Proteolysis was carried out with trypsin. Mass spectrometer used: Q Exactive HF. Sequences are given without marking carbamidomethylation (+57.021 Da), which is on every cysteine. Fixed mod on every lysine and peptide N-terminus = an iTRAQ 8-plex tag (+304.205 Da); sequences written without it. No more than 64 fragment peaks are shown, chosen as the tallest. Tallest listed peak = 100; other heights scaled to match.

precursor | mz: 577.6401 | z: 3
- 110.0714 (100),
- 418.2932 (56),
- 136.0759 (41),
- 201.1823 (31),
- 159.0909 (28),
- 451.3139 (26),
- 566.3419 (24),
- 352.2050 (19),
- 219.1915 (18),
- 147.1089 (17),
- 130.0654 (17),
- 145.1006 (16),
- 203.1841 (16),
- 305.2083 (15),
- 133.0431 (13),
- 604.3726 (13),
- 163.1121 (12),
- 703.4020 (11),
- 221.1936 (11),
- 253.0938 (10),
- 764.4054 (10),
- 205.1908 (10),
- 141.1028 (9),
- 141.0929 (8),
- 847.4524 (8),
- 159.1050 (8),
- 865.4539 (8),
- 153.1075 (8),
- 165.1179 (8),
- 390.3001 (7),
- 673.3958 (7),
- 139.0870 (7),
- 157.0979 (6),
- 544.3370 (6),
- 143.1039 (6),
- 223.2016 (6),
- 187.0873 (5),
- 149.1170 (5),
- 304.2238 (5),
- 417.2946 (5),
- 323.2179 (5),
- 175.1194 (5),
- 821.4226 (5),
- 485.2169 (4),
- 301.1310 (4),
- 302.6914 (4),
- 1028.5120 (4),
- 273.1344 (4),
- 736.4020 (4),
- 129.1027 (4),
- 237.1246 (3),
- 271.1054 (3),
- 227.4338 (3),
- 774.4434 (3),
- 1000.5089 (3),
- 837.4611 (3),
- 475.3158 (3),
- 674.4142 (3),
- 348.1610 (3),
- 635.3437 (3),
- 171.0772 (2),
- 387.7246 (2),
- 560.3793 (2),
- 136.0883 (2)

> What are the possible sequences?
1. LWCTYHDK, 0.99

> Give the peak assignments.
ion	m/z
immonium H	110.0714
immonium C(cam)	133.0431
immonium Y	136.0759
immonium W	159.0909
internal HD	253.0938
whole tag	305.2083
y3^2	352.2050
a1	390.3001
b1	418.2932
y1	451.3139
y2	566.3419
b2	604.3726
y3	703.4020
a3	736.4020
b3	764.4054
b4-H2O	847.4524
b4	865.4539
b5	1028.5120

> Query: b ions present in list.
b1, b2, b3, b4 and b5.

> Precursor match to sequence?
From the calculated m/z, 577.6430, an error of -5.0 ppm follows.